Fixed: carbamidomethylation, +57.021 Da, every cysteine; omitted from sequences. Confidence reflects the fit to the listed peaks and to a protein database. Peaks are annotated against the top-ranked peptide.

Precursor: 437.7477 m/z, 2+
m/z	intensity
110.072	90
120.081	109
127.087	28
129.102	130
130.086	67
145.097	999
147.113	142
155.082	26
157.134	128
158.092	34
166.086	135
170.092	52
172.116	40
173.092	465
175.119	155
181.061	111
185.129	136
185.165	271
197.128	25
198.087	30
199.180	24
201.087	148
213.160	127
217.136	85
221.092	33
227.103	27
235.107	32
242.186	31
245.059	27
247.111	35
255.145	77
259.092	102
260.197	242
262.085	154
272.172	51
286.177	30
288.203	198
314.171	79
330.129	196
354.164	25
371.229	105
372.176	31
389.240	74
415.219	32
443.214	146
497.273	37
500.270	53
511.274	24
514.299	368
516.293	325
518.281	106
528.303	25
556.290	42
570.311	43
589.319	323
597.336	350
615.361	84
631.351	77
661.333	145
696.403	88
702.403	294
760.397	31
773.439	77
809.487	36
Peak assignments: y1-H2O+ (129.102); y1-NH3+ (130.086); a2+ (145.097); y1+ (147.113); b2-H2O+ (155.082); b2+ (173.092); y2-H2O+ (242.186); y2+ (260.197); b3+ (286.177); internal LAE (314.171); internal AEE (330.129); internal EEL-H2O (354.164); y3-H2O+ (371.229); internal EEL (372.176); y3+ (389.240); internal LAEE (443.214); y4-H2O+ (500.270); y4+ (518.281); y5+ (589.319); y6+ (702.403); y7+ (773.439)
Top hit: TALAEELK (confidence 0.99)
Modifications: none; Molecular formula: C38H67N9O14; Theoretical neutral mass: 873.4807 Da; Mass error: +0.1 ppm; Matched intensity: 47%; Cleavages seen: 7 of 7; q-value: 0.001; Precursor neutral mass: 873.481 Da

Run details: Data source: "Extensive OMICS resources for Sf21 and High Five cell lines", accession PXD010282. The study covers Spodoptera frugiperda and Trichoplusia ni. Proteins were cut into peptides with trypsin. The peak lists were processed by MaxQuant, which moves fragments of known charge to their 1+ m/z.